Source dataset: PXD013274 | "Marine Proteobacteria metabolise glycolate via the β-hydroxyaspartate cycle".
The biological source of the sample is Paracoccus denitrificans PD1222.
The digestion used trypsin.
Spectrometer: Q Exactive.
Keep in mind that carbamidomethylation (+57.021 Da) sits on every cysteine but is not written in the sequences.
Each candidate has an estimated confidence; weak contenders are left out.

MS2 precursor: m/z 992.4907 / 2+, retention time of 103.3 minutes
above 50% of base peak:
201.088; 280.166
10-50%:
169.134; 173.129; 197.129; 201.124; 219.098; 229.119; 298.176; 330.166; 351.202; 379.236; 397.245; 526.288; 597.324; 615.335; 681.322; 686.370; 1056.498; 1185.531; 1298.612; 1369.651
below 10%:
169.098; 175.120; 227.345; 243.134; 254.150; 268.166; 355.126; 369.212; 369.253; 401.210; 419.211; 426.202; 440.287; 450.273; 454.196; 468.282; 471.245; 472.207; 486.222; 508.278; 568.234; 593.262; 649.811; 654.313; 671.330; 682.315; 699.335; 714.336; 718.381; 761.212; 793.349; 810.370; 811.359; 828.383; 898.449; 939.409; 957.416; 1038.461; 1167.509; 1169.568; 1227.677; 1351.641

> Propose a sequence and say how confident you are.
EGEGVNLEEVEIAPVTVEA
Conf.: 99%
Alternative assignments: nothing close

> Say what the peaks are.
- 280.166: int PVT-H2O
- 201.088: y2-H2O
- 298.176: int PVT
- 1369.651: b13
- 201.124: int VT
- 197.129: int PV
- 169.134: int PV-CO
- 219.098: y2
- 615.335: y6
- 1185.531: b11
- 229.119: int EV
- 173.129: int VT-CO
- 1056.498: b10
- 526.288: int PVTVE
- 397.245: int PVTV
- 1298.612: b12
- 330.166: int TVE
- 597.324: y6-H2O
- 686.370: y7
- 681.322: b7-H2O
- 454.196: b5-H2O
- 957.416: b9
- 1351.641: b13-H2O
- 699.335: b7
- 1038.461: b10-H2O
- 682.315: b7-NH3
- 486.222: int NLEE
- 472.207: b5
- 419.211: y4
- 568.234: b6-H2O
- 169.098: int AP
- 828.383: b8
- 1167.509: b11-H2O
- 243.134: int LE
- 811.359: b8-NH3
- 355.126: b4-H2O
- 810.370: b8-H2O
- 939.409: b9-H2O
- 369.212: int APVT
- 268.166: int APV
- 471.245: int LEEV
- 401.210: y4-H2O

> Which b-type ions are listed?
b5, b7, b8, b9, b10, b11, b12 and b13.

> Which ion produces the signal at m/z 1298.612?
The signal at m/z 1298.612 is annotated b12: the first 12 residues (EGEGVNLEEVEI), charge 1+.

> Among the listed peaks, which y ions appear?
y2, y4, y6 and y7.

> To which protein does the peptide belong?
Ureidoglycolate hydrolase (Pden_2103, A1B3V1), residues 141 to 159.